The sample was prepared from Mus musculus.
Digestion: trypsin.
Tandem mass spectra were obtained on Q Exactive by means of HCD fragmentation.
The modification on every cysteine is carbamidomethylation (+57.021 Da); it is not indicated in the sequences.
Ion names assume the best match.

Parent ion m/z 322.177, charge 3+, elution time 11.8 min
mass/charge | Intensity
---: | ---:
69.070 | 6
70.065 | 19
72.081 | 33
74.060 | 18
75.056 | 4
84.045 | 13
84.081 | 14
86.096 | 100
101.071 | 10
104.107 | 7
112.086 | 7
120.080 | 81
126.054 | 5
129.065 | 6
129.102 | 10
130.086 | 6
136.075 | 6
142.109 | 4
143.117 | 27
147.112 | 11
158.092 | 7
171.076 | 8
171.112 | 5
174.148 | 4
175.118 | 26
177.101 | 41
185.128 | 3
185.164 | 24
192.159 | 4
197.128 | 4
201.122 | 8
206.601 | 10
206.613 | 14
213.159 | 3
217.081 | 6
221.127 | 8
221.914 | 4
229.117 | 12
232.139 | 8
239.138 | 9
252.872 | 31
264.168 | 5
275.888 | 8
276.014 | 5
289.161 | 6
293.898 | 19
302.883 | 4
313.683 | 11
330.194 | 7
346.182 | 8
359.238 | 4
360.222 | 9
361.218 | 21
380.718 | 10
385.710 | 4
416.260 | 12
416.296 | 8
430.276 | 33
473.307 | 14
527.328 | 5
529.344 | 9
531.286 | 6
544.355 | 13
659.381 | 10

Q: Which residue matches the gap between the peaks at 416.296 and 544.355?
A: For a gap of 128.059, the match is glutamine (Q), with residue mass 128.059.

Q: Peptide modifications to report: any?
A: None to report.

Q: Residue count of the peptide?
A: 8 residues.

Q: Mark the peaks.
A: 147.112: y1; 74.060: y1^2; 416.296: y3; 544.355: y4; 659.381: y5; 330.194: y5^2; 380.718: y6^2; 129.102: y1-18; 130.086: y1-17; 527.328: y4-17; 264.168: y4-17^2; 177.101: a2; 84.045: immonium Q-17; 84.081: immonium K-17; 86.096: immonium L/I; 101.071: immonium Q; 112.086: immonium R-17; 120.080: immonium F

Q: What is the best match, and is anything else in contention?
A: GFTDQLRK
How sure: 0.99

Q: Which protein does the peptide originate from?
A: Protein argonaute-3 (Ago3, Q8CJF9), residues 470 to 477.

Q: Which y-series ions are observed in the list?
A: y1, y3, y4, y5 and y6.

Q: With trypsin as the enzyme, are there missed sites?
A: 1 in total, after R7.